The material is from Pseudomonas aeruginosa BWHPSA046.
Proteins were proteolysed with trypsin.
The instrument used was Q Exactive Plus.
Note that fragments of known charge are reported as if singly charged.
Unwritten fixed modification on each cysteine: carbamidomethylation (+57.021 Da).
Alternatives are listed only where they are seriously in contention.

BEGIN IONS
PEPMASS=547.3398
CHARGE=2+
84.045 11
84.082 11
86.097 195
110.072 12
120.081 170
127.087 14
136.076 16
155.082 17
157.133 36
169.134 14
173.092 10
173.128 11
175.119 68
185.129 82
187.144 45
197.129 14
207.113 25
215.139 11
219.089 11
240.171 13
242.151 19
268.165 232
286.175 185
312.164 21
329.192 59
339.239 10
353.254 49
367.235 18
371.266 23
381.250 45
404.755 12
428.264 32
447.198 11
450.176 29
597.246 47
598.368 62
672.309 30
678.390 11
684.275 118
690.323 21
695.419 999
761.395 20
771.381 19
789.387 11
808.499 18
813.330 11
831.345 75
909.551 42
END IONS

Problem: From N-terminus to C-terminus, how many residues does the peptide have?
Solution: 11 residues.

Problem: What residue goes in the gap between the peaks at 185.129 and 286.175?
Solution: The gap amounts to 101.046; the matching residue is threonine (T) at residue mass 101.048.

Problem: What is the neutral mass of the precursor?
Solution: That works out to 1092.665 Da: (m/z − 1.00728) × 2.

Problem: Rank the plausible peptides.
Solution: LATLPGIVPGR
Reliability: near certain

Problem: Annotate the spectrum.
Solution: imm(L/I) (86.097), internal-PG-CO (127.087), internal-PG (155.082), a2 (157.133), internal-VP-CO (169.134), internal-AT (173.092), y1 (175.119), b2 (185.129), internal-TL-CO (187.144), internal-VP (197.129), internal-TL (215.139), b3-H2O (268.165), b3 (286.175), y3-NH3 (312.164), y3 (329.192), internal-PGIV (367.235), b4-H2O (381.250), y8++ (404.755), y4 (428.264), y6 (598.368), y7-NH3 (678.390), y7 (695.419), y8 (808.499), y9 (909.551)

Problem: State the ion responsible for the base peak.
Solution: At m/z 695.419: y7, corresponding to the last 7 residues (PGIVPGR), charge 1+.

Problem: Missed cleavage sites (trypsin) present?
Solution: It has none.

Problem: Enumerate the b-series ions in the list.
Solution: b2 and b3.

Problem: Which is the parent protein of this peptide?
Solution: Di/tripeptide transport ATP-binding protein DppD (dppD, A0A0H2ZGN6), residues 266 to 276.